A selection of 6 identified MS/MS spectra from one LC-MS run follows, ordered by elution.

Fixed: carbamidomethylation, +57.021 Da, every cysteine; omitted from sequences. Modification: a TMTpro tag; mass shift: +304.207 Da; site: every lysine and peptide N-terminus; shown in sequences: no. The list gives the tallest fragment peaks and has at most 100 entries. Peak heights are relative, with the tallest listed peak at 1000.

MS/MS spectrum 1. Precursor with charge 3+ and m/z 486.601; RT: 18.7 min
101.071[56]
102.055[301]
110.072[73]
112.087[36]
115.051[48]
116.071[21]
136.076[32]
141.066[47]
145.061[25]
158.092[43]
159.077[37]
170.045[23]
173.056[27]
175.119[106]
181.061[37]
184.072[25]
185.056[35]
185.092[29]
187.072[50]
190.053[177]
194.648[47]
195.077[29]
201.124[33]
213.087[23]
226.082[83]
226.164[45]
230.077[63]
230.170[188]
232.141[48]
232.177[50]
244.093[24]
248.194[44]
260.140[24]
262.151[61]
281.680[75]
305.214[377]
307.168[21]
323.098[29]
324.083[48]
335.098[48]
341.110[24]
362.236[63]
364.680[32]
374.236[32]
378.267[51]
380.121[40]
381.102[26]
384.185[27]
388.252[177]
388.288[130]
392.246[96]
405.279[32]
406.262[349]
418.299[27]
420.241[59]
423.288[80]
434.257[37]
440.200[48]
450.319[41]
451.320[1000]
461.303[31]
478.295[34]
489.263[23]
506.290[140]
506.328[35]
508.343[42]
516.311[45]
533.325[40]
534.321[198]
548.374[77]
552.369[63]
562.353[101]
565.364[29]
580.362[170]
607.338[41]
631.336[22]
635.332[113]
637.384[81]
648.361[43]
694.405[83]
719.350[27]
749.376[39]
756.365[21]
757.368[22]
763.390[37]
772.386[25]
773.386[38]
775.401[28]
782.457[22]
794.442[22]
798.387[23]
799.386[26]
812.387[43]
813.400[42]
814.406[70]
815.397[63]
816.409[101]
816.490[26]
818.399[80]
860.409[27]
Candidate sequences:
- TQNDGGEK isolated at M+1	0.99
Assignments:
101.071	imm Q
102.055	imm E
226.082	int. GGE-H2O
226.164	y1^2
230.077	int. DGG
244.093	int. GGE
281.680	y2-H2O^2
305.214	cleaved tag
378.267	a1
406.262	b1
451.320	y1
506.328	a2
516.311	b2-H2O
534.321	b2
562.353	y2-H2O
580.362	y2
631.336	b3-NH3
637.384	y3
648.361	b3
694.405	y4
763.390	b4
860.409	b6-NH3

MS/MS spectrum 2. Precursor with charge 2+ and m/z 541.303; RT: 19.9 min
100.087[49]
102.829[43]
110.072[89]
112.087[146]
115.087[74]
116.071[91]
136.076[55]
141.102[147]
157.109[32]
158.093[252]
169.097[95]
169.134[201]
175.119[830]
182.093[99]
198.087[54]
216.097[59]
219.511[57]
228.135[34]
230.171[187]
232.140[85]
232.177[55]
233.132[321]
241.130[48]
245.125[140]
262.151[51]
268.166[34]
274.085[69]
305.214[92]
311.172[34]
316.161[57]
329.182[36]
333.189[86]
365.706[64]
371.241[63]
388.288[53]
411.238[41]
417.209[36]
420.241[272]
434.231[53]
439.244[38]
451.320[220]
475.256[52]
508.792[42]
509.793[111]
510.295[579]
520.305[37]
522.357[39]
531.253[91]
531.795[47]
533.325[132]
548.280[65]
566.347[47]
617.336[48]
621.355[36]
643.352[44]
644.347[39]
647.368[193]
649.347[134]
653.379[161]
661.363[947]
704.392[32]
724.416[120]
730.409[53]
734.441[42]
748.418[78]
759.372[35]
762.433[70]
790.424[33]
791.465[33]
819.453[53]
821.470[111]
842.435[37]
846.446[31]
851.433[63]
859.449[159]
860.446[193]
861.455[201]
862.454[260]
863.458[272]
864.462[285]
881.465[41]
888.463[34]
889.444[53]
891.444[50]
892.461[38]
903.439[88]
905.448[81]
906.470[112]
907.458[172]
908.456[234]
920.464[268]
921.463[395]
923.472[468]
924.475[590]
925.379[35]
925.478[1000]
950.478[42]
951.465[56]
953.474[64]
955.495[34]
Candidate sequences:
- DINTASR isolated at M+1	0.99
Assignments:
112.087	imm R-NH3
157.109	y1-H2O
158.093	y1-NH3
175.119	y1
245.125	y2-NH3
262.151	y2
305.214	cleaved tag
311.172	int. INT-H2O
316.161	y3-NH3
329.182	int. INT
333.189	y3
417.209	y4-NH3
420.241	b1
434.231	y4
531.253	y5-NH3
531.795	parent-H2O^2
533.325	b2
548.280	y5
643.352	y6-H2O
647.368	b3
661.363	y6
730.409	b4-H2O
748.418	b4
819.453	b5

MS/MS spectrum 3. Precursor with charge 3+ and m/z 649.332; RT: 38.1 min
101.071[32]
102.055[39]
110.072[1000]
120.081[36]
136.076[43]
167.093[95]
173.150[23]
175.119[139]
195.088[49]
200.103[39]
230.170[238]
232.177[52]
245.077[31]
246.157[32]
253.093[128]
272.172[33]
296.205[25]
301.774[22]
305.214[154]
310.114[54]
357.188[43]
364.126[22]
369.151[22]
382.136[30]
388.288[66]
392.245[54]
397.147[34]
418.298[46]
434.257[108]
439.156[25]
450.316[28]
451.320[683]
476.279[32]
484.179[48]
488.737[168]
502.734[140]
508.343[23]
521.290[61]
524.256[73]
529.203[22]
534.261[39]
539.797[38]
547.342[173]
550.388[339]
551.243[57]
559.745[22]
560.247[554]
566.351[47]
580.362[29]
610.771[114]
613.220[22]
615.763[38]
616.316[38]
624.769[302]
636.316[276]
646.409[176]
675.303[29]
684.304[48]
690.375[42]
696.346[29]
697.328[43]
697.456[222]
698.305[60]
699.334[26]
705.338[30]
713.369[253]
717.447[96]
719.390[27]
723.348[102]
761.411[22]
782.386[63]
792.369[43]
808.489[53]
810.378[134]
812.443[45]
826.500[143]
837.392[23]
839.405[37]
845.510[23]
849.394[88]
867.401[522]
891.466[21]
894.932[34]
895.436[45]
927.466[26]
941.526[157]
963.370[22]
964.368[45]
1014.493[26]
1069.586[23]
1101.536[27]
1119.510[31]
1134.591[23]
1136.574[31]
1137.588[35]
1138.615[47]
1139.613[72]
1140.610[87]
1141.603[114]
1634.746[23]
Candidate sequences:
- SEDSSGHDEFVK isolated at M+1	0.99
Assignments:
102.055	imm E
110.072	imm H
120.081	imm F
167.093	int. GH-CO
195.088	int. GH
245.077	int. ED
253.093	int. HD
305.214	cleaved tag
310.114	int. GHD
364.126	int. HDE-H2O
369.151	int. SSGH
382.136	int. HDE
392.245	b1
397.147	int. SGHD
439.156	int. GHDE
451.320	y1
502.734	b7^2
521.290	b2
529.203	int. HDEF
539.797	y6^2
550.388	y2
551.243	b8-H2O^2
560.247	b8^2
615.763	b9-H2O^2
624.769	b9^2
636.316	b3
697.456	y3
698.305	b10^2
705.338	b4-H2O
723.348	b4
782.386	a5
792.369	b5-H2O
808.489	y4-H2O
810.378	b5
826.500	y4
839.405	a6
849.394	b6-H2O
867.401	b6
941.526	y5

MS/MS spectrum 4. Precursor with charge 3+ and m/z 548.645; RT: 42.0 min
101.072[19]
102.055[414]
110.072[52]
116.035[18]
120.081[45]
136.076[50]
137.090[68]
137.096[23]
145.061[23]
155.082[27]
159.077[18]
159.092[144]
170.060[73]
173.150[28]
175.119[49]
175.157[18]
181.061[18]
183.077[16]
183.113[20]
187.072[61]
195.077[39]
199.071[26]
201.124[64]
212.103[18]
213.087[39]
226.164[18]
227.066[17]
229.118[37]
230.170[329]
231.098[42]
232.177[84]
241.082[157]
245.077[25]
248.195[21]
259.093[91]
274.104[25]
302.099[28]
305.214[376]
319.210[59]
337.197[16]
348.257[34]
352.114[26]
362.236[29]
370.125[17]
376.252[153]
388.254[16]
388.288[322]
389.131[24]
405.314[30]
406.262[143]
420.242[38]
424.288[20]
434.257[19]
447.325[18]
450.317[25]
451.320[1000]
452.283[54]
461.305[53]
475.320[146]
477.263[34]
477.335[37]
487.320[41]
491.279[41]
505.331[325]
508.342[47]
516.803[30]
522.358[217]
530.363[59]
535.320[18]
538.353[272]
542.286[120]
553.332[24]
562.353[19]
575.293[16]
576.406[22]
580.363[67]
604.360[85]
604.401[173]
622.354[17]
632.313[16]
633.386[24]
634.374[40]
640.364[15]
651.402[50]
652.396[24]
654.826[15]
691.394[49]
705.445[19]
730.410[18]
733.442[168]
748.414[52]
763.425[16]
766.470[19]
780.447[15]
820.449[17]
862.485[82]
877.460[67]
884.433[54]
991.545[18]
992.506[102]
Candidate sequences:
- TVVEEEEAK isolated at M+2	0.99
Assignments:
102.055	imm E
226.164	y1^2
305.214	cleaved tag
406.262	b1
451.320	y1
477.335	a2
487.320	b2-H2O
505.331	b2
522.358	y2
576.406	a3
604.401	b3
633.386	y3-H2O
634.374	y3-NH3
651.402	y3
705.445	a4
733.442	b4
780.447	y4
862.485	b5

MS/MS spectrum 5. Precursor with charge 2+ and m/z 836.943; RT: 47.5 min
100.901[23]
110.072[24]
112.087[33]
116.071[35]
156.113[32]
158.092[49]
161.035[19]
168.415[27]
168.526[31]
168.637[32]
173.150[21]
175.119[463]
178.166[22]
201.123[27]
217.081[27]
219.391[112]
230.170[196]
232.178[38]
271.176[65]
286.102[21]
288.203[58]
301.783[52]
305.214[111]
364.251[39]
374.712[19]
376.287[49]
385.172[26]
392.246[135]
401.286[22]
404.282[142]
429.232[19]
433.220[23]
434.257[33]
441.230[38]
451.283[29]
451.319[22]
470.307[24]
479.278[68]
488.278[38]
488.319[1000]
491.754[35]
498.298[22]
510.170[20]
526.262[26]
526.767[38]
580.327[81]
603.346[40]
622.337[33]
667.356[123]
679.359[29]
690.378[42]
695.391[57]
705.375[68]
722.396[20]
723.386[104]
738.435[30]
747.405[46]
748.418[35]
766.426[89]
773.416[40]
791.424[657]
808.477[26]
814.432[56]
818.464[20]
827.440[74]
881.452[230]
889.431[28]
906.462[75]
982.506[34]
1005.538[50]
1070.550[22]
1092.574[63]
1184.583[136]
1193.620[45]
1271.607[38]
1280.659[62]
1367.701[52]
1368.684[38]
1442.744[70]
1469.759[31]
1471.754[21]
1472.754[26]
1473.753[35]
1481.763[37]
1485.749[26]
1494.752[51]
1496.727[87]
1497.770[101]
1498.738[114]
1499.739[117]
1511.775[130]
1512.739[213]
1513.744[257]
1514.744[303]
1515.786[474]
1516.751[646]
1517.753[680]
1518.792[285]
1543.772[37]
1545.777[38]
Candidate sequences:
- SSTSVDTSDSLLR isolated at M+1	0.99
Assignments:
112.087	imm R-NH3
158.092	y1-NH3
175.119	y1
201.123	int. SL
217.081	int. DT
271.176	y2-NH3
288.203	y2
305.214	cleaved tag
364.251	a1
392.246	b1
401.286	y3
429.232	int. DSLL
451.283	a2
470.307	y4-H2O
479.278	b2
488.319	y4
580.327	b3
603.346	y5
667.356	b4
690.378	y6
738.435	a5
748.418	b5-H2O
766.426	b5
773.416	y7-H2O
791.424	y7
827.440	parent-H2O^2
881.452	b6
889.431	y8-NH3
906.462	y8
982.506	b7
1271.607	b10
1469.759	a12
1497.770	b12

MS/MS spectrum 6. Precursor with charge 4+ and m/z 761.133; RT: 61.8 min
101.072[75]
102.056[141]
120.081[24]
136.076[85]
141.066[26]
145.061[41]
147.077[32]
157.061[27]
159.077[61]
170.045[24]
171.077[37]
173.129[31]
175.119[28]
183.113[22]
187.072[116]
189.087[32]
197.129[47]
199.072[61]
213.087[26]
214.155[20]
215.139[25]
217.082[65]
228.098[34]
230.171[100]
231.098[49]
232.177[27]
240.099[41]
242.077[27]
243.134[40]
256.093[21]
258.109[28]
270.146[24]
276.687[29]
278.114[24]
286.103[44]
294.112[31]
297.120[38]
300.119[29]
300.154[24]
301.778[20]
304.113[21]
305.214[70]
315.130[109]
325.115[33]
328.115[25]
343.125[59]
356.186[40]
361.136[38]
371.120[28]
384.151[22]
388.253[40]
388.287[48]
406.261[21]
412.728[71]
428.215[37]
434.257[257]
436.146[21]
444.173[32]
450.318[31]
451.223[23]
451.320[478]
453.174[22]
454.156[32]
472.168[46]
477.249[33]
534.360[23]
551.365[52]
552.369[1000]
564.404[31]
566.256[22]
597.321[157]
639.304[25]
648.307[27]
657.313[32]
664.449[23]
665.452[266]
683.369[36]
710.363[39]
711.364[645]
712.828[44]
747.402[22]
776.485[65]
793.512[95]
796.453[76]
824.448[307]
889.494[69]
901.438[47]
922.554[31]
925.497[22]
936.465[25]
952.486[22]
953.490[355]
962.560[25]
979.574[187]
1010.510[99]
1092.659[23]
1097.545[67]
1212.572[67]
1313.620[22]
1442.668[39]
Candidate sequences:
- EYNLEGSDTESTGSSSIGEQITK isolated at M+1	0.99
Assignments:
101.072	imm Q
102.056	imm E
136.076	imm Y
141.066	int. TG-H2O
145.061	int. GS
159.077	int. TG
171.077	int. ST-H2O
187.072	int. EG
189.087	int. ST
197.129	int. IT-H2O
199.072	int. DT-H2O
213.087	int. TE-H2O
215.139	int. IT
217.082	int. DT
231.098	int. TE
240.099	int. EQ-H2O
243.134	int. LE
258.109	int. EQ
276.687	y2^2
278.114	int. YN
286.103	int. SDT-H2O
297.120	int. GEQ-H2O
300.154	int. LEG
304.113	int. SDT
305.214	cleaved tag
315.130	int. GEQ
361.136	int. GSDT
388.253	y4-H2O^2
406.261	a1
428.215	int. IGEQ
434.257	b1
451.320	y1
534.360	y2-H2O
552.369	y2
597.321	b2
665.452	y3
683.369	a3
711.364	b3
776.485	y4-NH3
793.512	y4
796.453	a4
824.448	b4
922.554	y5
925.497	a5
936.465	b5-NH3
953.490	b5
979.574	y6
1010.510	b6
1092.659	y7
1097.545	b7
1212.572	b8
1313.620	b9
1442.668	b10

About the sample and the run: Organism(s): Arabidopsis thaliana. The sample: material: seedlings; medium: MS solid medium. Proteolysis: trypsin. Instrument used: Q Exactive HF. Fragmentation used: HCD.